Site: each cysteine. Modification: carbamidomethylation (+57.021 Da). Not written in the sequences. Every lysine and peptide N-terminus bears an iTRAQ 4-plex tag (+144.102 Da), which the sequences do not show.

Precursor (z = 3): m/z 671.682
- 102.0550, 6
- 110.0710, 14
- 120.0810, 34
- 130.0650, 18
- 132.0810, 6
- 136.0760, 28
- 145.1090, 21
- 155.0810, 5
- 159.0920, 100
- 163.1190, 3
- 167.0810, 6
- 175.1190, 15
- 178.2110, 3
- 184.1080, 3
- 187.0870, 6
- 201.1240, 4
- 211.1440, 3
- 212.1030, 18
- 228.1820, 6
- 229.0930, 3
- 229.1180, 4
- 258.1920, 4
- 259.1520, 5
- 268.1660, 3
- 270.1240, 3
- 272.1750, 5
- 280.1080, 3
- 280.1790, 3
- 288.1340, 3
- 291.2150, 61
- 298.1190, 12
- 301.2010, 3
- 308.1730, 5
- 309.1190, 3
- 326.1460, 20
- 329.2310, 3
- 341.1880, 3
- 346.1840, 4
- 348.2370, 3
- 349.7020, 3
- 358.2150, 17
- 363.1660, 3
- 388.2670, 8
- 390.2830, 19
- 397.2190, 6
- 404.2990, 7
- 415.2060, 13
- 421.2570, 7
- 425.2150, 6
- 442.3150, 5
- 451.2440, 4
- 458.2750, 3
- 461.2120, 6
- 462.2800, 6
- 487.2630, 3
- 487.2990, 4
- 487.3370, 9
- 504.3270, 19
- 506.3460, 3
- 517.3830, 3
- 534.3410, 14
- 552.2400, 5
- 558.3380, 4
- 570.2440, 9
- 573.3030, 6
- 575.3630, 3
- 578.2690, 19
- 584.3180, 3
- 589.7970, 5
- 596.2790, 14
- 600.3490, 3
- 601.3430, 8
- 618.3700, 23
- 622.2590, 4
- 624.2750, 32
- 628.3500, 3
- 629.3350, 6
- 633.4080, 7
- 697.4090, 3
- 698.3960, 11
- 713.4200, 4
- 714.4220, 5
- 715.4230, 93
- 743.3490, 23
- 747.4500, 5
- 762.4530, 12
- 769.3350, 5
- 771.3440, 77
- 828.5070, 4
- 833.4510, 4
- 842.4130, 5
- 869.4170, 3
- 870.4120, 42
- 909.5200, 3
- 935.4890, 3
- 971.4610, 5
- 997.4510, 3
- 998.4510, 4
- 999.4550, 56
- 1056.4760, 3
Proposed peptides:
1. NSS[+27.9949]YFVEWIPNNVK: 45%
Observed mass: 2012.024 Da
Annotated peaks:
- imm(E), 102.0550
- imm(F), 120.0810
- imm(Y), 136.0760
- cleaved tag, 145.1090
- imm(W), 159.0920
- PN-CO internal, 184.1080
- VE-CO internal, 201.1240
- IP internal, 211.1440
- PN internal, 212.1030
- NN internal, 229.0930
- VE internal, 229.1180
- b(1), 259.1520
- y(1), 291.2150
- PNN internal, 326.1460
- b(2), 346.1840
- y(5)-NH3 2+, 349.7020
- y(5) 2+, 358.2150
- y(2), 390.2830
- PNNV internal, 425.2150
- b(3), 461.2120
- y(3)-NH3, 487.2990
- y(3), 504.3270
- a(4), 596.2790
- y(4)-NH3, 601.3430
- y(4), 618.3700
- b(4), 624.2750
- y(5)-NH3, 698.3960
- y(5), 715.4230
- a(5), 743.3490
- b(5), 771.3440
- y(6), 828.5070
- a(6), 842.4130
- b(6), 870.4120
- a(7), 971.4610
- b(7), 999.4550

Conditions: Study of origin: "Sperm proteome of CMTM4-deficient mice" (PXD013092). Sample: Mus musculus. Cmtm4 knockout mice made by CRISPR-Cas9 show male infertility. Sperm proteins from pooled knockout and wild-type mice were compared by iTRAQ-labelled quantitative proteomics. Sample details: material: sperm; itraq mix: Cmtm4 knockout and wild type. Enzyme: trypsin. These spectra were measured on Q Exactive.